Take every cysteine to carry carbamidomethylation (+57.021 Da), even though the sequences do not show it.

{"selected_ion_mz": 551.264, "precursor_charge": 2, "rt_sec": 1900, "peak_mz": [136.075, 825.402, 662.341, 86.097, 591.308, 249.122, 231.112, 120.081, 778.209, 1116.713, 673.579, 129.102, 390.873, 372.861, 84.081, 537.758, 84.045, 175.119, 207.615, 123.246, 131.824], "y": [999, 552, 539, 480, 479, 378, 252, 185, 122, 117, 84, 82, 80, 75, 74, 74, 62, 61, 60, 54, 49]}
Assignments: y1 at 175.12; y5 at 591.31; y6 at 662.34; y7 at 825.40; a2 at 249.12; immonium E-H2O at 84.05; immonium F at 120.08; immonium Y at 136.08
Putative IDs:
  EFYASETVR: secure
Calculated mass: 1100.5138 Da; Intensity explained: 67%; Bonds covered: 4 of 8; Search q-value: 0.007; Precursor neutral mass: 1100.513 Da

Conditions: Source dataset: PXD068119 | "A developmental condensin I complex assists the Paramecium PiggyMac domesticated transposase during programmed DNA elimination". The sample was taken from Paramecium tetraurelia. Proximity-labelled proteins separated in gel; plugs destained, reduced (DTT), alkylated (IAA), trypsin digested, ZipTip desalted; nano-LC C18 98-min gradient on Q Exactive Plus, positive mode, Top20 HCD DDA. Proteolysis: trypsin.